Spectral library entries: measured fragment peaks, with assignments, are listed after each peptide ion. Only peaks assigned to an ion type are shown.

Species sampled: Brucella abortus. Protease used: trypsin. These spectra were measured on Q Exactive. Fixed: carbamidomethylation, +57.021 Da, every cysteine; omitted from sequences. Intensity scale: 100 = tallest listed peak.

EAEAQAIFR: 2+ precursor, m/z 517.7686
120.081 9 Imm-F
158.093 3 y1-NH3
173.092 37 a2
175.119 29 y1
183.077 48 b2-H2O
200.103 16 internal AQ
201.087 38 b2
271.141 4 internal AQA
305.161 13 y2-NH3
312.120 47 b3-H2O
322.188 38 y2
330.128 3 b3
383.155 16 b4-H2O
400.183 4 internal AEAQ
435.272 33 y3
506.310 100 y4
511.217 5 b5-H2O
582.251 4 b6-H2O
617.343 19 y5-NH3
634.369 63 y5
688.374 9 y6-NH3
705.401 77 y6
816.434 9 y7-H2O
834.449 52 y7
905.483 7 y8
Chance of being right: 0.99

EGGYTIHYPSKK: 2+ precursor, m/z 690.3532
129.103 75 y1-H2O
147.113 35 y1
244.093 23 b3
313.188 30 internal PSK
459.295 100 y4
622.363 39 y5
681.347 23 prec-H2O++
740.339 27 b7-H2O
759.423 35 y6
921.413 20 b8
973.549 21 y8
Chance of being right: 0.99

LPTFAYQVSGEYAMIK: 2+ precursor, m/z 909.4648
120.082 7 Imm-F
129.103 8 y1-H2O
130.087 19 y1-NH3
136.076 46 Imm-Y
147.113 25 y1
171.114 9 internal PT-CO
181.098 26 internal PT-H2O
183.150 43 a2
199.109 43 internal PT
211.144 35 b2
219.115 5 internal FA
221.130 9 internal TF-CO
235.110 6 internal AY
249.123 9 internal TF
260.197 32 y2
274.105 7 internal SGE
292.130 9 internal YQ
294.182 23 b3-H2O
302.152 7 internal TFA-H2O
312.193 32 b3
320.160 7 internal TFA
328.166 34 internal PTF-H2O
346.179 31 internal PTF
391.236 27 y3
417.213 62 internal PTFA
431.267 22 a4
441.253 9 b4-H2O
459.261 21 b4
462.276 28 y4
502.304 18 a5
530.298 20 b5
580.279 19 internal PTFAY
625.339 30 y5
693.362 6 b6
708.337 19 internal PTFAYQ
754.379 7 y6
811.405 32 y7
821.416 7 b7
852.923 7 y15++
853.424 10 y15++ iso1
898.434 100 y8
997.509 62 y9
1107.541 8 y10-H2O
1108.532 23 y10-NH3
1125.565 55 y10
1193.586 18 b11
1288.626 88 y11
1356.638 6 b12
1359.665 46 y12
1506.732 31 y13
1607.766 26 y14
Chance of being right: 0.99